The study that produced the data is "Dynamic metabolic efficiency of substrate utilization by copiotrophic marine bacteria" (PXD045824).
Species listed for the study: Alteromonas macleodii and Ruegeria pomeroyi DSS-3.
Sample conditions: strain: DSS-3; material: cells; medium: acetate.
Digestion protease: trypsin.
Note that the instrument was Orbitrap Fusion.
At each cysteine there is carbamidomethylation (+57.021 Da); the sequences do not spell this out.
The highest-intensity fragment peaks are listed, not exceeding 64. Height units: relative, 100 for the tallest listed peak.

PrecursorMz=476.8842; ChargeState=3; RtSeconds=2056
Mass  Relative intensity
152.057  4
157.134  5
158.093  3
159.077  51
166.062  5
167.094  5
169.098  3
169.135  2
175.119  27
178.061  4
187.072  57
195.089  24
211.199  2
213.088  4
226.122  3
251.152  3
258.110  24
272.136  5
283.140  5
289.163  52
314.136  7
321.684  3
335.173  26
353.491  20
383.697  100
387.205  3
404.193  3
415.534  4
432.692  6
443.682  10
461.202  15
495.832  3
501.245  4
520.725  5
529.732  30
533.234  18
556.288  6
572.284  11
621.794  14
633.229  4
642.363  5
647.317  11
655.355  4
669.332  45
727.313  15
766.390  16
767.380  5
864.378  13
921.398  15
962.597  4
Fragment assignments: y1 at 175.119, y2 at 289.163, y3 at 404.193, y4 at 533.234, y6 at 727.313, y7 at 864.378, y7++ at 432.692, y8 at 921.398, y8++ at 461.202, y9++ at 529.732, y11++ at 621.794, b2 at 187.072, b3 at 258.110, b6++ at 283.140, y1-NH3 at 158.093, y2-NH3 at 272.136, y9-H2O++ at 520.725, a2 at 159.077, internal-HG-CO at 167.094, internal-HG at 195.089, internal-IH at 251.152
Shortlist:
#1 DAAIHGHGHEDNR (0.99)
Formula: C57H85N23O21
Theoretical neutral mass: 1427.6290 Da
Source protein: Cytochrome c oxidase subunit 1 (ctaD, Q5LTN0)
Taxon: Ruegeria pomeroyi
Measured neutral mass: 1427.631 Da
Peptide ends: one end was not made by the enzyme
Residues the ladder does not order: D1-A2, G8-H9